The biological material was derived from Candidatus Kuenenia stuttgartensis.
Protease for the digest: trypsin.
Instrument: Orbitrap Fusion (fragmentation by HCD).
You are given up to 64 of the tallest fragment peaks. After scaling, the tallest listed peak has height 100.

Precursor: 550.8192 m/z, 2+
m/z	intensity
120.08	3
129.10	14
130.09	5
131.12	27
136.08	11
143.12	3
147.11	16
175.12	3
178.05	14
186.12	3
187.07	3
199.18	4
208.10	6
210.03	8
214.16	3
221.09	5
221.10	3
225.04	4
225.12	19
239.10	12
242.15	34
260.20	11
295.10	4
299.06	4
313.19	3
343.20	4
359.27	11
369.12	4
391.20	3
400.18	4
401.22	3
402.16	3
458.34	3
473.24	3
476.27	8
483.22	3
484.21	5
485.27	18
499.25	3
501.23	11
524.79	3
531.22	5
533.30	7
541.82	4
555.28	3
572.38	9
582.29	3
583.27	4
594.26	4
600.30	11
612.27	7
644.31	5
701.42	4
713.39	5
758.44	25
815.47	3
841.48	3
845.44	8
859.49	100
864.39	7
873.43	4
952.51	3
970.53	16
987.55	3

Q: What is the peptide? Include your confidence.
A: LQTGENVVIK
Assignment confidence: 0.99

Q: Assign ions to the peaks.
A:
| m/z | ion |
|---|---|
| 129.10 | y1-H2O |
| 130.09 | y1-NH3 |
| 147.11 | y1 |
| 187.07 | int. GE |
| 214.16 | a2 |
| 225.12 | b2-NH3 |
| 242.15 | b2 |
| 260.20 | y2 |
| 313.19 | int. NVV |
| 343.20 | b3 |
| 359.27 | y3 |
| 400.18 | int. GENV |
| 402.16 | int. TGEN |
| 458.34 | y4 |
| 485.27 | y9-H2O++ |
| 541.82 | p-H2O++ |
| 572.38 | y5 |
| 701.42 | y6 |
| 758.44 | y7 |
| 841.48 | y8-H2O |
| 859.49 | y8 |
| 970.53 | y9-NH3 |
| 987.55 | y9 |

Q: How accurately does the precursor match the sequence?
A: Computed m/z 550.8191, giving +0.1 ppm error.

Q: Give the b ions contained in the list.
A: b2 and b3.

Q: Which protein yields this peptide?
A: Similar to ubiquinone biosynthesis protein UbiB (ubiB, Q1Q4J0, Kuenenia stuttgartiensis), residues 151 to 160.